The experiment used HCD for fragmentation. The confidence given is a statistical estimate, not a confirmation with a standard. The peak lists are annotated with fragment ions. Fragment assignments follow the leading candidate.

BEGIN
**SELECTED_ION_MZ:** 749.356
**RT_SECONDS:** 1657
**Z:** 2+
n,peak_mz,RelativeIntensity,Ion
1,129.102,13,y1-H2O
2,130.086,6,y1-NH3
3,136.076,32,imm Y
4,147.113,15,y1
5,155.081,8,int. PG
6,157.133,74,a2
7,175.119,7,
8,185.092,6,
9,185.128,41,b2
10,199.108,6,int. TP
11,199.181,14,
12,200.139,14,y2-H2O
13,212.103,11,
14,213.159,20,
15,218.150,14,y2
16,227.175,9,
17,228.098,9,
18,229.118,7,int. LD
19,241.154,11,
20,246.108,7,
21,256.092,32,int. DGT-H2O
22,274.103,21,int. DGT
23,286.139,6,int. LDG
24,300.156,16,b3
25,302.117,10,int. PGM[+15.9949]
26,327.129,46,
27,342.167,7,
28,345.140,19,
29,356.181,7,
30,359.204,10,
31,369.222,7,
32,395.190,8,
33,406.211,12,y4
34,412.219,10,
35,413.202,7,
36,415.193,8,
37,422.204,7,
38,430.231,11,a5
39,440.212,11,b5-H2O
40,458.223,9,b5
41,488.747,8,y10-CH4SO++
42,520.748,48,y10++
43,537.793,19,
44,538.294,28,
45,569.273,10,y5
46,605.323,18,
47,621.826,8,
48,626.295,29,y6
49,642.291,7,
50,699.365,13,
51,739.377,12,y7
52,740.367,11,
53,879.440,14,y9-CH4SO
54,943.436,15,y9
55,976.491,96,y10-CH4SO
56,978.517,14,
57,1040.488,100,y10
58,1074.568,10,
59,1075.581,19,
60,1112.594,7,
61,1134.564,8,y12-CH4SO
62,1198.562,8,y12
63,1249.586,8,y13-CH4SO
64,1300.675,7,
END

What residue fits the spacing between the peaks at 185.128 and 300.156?
Peak-to-peak difference 115.028; matches aspartate (D), residue mass 115.027.

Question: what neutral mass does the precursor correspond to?
1496.697 Da, i.e. (m/z − 1.00728) × 2.

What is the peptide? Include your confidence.
ALDGTPGM[+15.9949]IGYGMAK
Match confidence: 0.99

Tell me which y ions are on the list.
y1, y2, y4, y5, y6, y7, y9, y10 and y12.

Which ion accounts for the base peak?
Peak m/z 1040.488 -> y10: the last 10 residues (PGMIGYGMAK), charge 1+.

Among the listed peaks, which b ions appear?
b2, b3 and b5.